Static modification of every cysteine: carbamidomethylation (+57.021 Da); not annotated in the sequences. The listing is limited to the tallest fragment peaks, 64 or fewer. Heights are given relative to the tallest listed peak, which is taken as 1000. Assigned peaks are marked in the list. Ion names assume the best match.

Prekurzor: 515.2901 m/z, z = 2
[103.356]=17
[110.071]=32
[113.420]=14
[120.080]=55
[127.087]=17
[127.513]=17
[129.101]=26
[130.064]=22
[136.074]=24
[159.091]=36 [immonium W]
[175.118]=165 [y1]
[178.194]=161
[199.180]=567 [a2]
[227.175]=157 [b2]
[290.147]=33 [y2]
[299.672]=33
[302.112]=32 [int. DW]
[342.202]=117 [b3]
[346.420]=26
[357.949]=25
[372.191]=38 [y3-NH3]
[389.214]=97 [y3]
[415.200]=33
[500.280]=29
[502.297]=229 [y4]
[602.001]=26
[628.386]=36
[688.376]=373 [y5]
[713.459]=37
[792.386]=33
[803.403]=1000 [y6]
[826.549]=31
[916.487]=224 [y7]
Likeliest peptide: LLDWLVDR
Estimated probability: 99%
Could also be: none
Mods: none
Formula: C48H76N12O13
Theoretical neutral mass: 1028.5655 Da
Error: +0.2 ppm
Bond coverage: 7 of 7
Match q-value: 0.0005
Protein match: CDK5 regulatory subunit-associated protein 3 (CDK5RAP3, Q96JB5)
Position in protein: 16-23
Taxon: Homo sapiens
Order not fixed by the main ion series: none

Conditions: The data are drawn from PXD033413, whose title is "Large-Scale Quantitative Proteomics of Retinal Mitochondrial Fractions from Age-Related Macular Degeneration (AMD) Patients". Organism(s): Homo sapiens. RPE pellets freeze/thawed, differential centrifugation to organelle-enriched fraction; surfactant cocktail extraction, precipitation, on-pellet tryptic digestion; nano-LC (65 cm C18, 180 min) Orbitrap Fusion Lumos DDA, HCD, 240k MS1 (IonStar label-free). Experimental condition: material: retinal pigment epithelium, organelle-enriched fraction; clinical group: no AMD (Minnesota Grading System stage 1). The proteins were cleaved with trypsin. MS/MS acquired on Orbitrap Fusion Lumos.